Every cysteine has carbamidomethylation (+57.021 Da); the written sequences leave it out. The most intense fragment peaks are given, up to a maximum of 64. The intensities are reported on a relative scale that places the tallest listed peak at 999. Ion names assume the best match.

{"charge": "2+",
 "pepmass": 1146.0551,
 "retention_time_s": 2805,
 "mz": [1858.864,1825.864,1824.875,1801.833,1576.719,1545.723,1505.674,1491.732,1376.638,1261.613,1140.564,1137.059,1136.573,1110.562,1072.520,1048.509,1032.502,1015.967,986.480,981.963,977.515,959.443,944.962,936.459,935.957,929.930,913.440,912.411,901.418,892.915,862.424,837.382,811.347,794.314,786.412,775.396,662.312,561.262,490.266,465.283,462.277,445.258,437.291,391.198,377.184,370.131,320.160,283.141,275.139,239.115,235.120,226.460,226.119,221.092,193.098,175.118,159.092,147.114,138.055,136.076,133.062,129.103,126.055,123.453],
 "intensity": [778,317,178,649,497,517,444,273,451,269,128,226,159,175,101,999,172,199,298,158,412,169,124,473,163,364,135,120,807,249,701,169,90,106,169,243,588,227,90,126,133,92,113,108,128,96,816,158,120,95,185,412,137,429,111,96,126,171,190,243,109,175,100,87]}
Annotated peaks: 136.076 immonium Y | 159.092 immonium W | 175.118 y1 | 193.098 a2 | 221.092 b2 | 226.119 int(PQ) | 283.141 int(GPQ) | 320.160 b3 | 490.266 b5 | 561.262 y4 | 662.312 y5 | 775.396 y6 | 786.412 b8 | 862.424 y7 | 892.915 y15-NH3++ | 901.418 y15++ | 929.930 y16++ | 986.480 y17++ | 1048.509 y8 | 1261.613 y10 | 1376.638 y11 | 1505.674 y12 | 1576.719 y13 | 1801.833 y15
Possible sequences: {"GYVLGPQAEDNVWSLTQEER": 0.99}
Mods: none
Chemical formula: C100H151N27O35
Calculated monoisotopic mass: 2290.0866 Da
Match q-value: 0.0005

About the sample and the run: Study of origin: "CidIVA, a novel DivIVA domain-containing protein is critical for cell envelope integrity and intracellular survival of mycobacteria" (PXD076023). Sample conditions: organism: Mycobacterium smegmatis; material: cell lysate immunoprecipitate; treatment: anti-FLAG pull-down; time: 12 h growth. Digestion enzyme: trypsin. Instrument: orbitrap (fragmentation by HCD).